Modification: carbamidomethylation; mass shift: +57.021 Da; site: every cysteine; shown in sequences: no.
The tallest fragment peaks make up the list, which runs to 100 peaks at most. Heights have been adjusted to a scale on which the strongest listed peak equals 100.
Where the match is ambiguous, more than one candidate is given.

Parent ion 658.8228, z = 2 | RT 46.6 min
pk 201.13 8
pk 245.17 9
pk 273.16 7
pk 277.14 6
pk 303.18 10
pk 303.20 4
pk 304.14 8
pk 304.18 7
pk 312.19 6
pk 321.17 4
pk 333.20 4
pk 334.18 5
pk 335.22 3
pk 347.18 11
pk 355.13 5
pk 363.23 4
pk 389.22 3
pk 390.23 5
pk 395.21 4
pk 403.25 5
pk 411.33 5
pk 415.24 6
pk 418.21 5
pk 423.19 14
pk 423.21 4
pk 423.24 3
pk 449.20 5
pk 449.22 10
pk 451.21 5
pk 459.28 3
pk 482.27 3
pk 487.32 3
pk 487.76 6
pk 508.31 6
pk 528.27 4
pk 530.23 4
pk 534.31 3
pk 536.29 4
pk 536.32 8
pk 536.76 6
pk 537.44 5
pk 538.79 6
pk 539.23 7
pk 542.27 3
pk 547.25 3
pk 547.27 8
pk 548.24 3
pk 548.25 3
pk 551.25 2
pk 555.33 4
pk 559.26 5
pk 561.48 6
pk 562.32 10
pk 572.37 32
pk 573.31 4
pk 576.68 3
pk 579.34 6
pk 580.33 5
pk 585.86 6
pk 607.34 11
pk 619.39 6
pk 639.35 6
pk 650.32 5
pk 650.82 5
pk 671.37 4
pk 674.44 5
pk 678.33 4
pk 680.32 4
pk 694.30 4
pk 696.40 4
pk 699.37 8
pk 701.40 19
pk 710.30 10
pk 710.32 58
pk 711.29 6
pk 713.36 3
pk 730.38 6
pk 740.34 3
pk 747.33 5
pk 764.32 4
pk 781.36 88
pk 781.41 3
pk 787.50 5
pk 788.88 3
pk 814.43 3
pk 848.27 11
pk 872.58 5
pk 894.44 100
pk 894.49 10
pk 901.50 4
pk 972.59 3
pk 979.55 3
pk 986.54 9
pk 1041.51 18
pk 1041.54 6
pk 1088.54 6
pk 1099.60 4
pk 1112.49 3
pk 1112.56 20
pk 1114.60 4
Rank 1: GFAFLAYEDQR, probability 99%
Modifications: none
Calculated monoisotopic mass: 1315.6197 Da
Precursor error: +8.6 ppm
Share of listed intensity explained: 36%
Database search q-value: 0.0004
Precursor neutral mass: 1315.631 Da
Order not shown by the fragments: G1-F2, Q10-R11
Peak labels: 303.18 is y2 | 418.21 is y3 | 547.25 is y4 | 710.30 is y5 | 781.36 is y6 | 894.44 is y7 | 1041.51 is y8 | 1112.56 is y9 | 423.21 is b4 | 536.29 is b5 | 607.34 is b6 | 530.23 is y4-NH3 | 764.32 is y6-NH3 | 548.25 is y9-NH3 2+ | 395.21 is a4 | 579.34 is a6 | 650.32 is precursor-NH3 2+ | 650.82 is precursor-NH3 2+ isotope

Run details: Sample source (organism): Arabidopsis thaliana. Seedling proteins extracted in sucrose/Tris buffer, anti-GFP magnetic bead immunoprecipitation, DTT reduction, iodoacetamide alkylation, trypsin digestion; Easy-nLC 1200 coupled to timsTOF Pro LC-MS/MS. Sample details: material: seedlings; time: 10 days; extract: anti-GFP immunoprecipitation. The protein sample was treated with trypsin for digestion. How were the spectra acquired? On timsTOF Pro, using CID.